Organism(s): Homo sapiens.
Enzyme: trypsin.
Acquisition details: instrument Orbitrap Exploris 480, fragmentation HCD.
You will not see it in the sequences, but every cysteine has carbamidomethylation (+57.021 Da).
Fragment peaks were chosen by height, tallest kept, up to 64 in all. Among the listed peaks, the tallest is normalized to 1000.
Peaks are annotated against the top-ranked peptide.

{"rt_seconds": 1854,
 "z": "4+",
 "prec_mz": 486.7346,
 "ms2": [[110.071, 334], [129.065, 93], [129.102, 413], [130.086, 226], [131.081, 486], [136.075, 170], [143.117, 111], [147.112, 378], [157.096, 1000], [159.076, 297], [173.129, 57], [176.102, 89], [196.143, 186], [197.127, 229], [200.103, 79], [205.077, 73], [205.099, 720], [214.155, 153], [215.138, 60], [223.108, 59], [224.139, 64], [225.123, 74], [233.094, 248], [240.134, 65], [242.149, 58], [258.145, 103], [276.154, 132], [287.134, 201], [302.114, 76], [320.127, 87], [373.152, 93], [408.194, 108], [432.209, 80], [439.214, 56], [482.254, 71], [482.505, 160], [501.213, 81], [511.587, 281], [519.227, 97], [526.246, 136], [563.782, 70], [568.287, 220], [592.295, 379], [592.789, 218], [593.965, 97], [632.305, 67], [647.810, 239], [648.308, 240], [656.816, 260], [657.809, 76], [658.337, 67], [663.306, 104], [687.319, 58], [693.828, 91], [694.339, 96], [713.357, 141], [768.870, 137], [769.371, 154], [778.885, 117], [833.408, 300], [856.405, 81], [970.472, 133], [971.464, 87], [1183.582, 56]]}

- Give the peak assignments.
  147.112 = y1, 276.154 = y2, 439.214 = y3, 526.246 = y4, 663.306 = y5, 833.408 = y7, 970.472 = y8, 563.782 = y10²⁺, 1183.582 = y11, 592.295 = y11²⁺, 656.816 = y12²⁺, 713.357 = y13²⁺, 233.094 = b2, 320.127 = b3, 519.227 = b5, 632.305 = b6, 129.102 = y1-H2O, 130.086 = y1-NH3, 258.145 = y2-H2O, 647.810 = y12-H2O²⁺, 648.308 = y12-NH3²⁺, 768.870 = y14-NH3²⁺, 302.114 = b3-H2O, 373.152 = b4-H2O, 501.213 = b5-H2O, 205.099 = a2, 131.081 = internal-SA-CO, 157.096 = internal-GV, 159.076 = internal-SA, 200.103 = internal-AQ, 214.155 = internal-QI-CO, 242.149 = internal-QI, 287.134 = internal-SAQ, 110.071 = imm. H, 136.075 = imm. Y, 769.371 = y14-NH3²⁺ iso1

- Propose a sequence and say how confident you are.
  TMSAQIEGGVHGLHSYEK
Probability: 99%

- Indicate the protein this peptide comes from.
  Inosine-5'-monophosphate dehydrogenase 1 (IMPDH1, P20839), residues 494 to 511.

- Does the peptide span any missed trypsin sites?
  None were missed.